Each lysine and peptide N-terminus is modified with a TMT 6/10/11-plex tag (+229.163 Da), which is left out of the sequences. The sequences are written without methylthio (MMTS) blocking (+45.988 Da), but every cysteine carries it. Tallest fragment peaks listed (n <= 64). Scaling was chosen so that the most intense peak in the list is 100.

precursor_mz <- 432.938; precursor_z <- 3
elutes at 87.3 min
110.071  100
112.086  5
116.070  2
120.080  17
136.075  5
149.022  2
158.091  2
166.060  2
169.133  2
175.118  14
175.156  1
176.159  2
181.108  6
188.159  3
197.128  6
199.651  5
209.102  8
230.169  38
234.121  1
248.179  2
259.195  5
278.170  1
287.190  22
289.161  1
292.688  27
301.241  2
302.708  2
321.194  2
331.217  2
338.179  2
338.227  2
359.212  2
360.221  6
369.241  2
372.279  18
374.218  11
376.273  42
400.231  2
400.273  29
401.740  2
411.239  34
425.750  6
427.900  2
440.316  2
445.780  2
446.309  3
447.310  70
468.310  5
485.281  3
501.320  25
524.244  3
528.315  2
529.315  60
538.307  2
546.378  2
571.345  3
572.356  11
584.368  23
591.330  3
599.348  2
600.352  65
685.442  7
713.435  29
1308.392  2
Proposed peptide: GLEAIHAK (confidence 99%)
Mods: only the fixed ones; Chemical formula: C53[13C]8H103N13[15N]2O15; Calculated mass: 1295.7967 Da; Share of listed intensity explained: 77%; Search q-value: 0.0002
Assigned peaks:
110.071  100 (H immonium)
112.086  5 (unknown)
116.070  2 (unknown)
120.080  17 (unknown)
136.075  5 (unknown)
149.022  2 (unknown)
158.091  2 (unknown)
166.060  2 (unknown)
169.133  2 (unknown)
175.118  14 (unknown)
175.156  1 (unknown)
176.159  2 (unknown)
181.108  6 (int HA-28)
188.159  3 (unknown)
197.128  6 (unknown)
199.651  5 (unknown)
209.102  8 (int HA)
230.169  38 (whole tag)
234.121  1 (unknown)
248.179  2 (unknown)
259.195  5 (a1)
278.170  1 (unknown)
287.190  22 (b1)
289.161  1 (unknown)
292.688  27 (y3^2)
301.241  2 (unknown)
302.708  2 (unknown)
321.194  2 (unknown)
331.217  2 (unknown)
338.179  2 (unknown)
338.227  2 (unknown)
359.212  2 (unknown)
360.221  6 (unknown)
369.241  2 (unknown)
372.279  18 (a2)
374.218  11 (unknown)
376.273  42 (y1)
400.231  2 (unknown)
400.273  29 (b2)
401.740  2 (unknown)
411.239  34 (unknown)
425.750  6 (b6^2)
427.900  2 (unknown)
440.316  2 (unknown)
445.780  2 (unknown)
446.309  3 (unknown)
447.310  70 (y2)
468.310  5 (unknown)
485.281  3 (unknown)
501.320  25 (a3)
524.244  3 (unknown)
528.315  2 (unknown)
529.315  60 (b3)
538.307  2 (unknown)
546.378  2 (unknown)
571.345  3 (unknown)
572.356  11 (a4)
584.368  23 (y3)
591.330  3 (unknown)
599.348  2 (unknown)
600.352  65 (b4)
685.442  7 (a5)
713.435  29 (b5)
1308.392  2 (unknown)

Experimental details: The study's record names Mus musculus and Rattus norvegicus. Proteolysis: trypsin. The mass spectrometer used for acquisition was Q Exactive HF.